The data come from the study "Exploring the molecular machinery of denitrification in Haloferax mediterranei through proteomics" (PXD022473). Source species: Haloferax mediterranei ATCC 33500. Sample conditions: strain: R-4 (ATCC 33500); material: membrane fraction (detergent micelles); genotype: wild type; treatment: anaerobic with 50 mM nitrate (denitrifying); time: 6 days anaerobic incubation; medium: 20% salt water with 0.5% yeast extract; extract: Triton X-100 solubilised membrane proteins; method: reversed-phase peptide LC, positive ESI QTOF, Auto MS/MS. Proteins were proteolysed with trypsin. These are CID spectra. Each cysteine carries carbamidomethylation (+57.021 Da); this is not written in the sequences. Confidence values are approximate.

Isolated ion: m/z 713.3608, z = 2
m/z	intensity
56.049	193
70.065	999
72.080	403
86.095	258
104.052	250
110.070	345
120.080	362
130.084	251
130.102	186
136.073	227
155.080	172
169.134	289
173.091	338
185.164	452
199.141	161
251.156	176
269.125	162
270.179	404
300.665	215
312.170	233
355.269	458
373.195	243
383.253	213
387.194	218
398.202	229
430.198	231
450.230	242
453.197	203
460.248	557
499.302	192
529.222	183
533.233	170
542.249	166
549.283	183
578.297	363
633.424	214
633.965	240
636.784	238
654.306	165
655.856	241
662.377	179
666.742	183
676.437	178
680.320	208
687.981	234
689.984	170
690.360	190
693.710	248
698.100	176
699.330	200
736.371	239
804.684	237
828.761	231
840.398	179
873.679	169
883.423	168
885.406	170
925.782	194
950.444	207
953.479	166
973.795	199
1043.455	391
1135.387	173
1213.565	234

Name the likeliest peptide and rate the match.
* VLGLCFFEPSTR [confident, 99%]

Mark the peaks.
- imm. P, 70.065
- y4, 460.248
- a2, 185.164
- b3, 270.179
- imm. V, 72.080
- y8, 1043.455
- imm. F, 120.080
- imm. L/I, 86.095
- y6, 736.371
- y10, 1213.565
- b6, 690.360
- y7, 883.423

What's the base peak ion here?
m/z 70.065 = imm. P; the immonium ion of proline.

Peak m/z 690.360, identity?
m/z 690.360, ion b6, the first 6 residues (VLGLCF), charge 1+.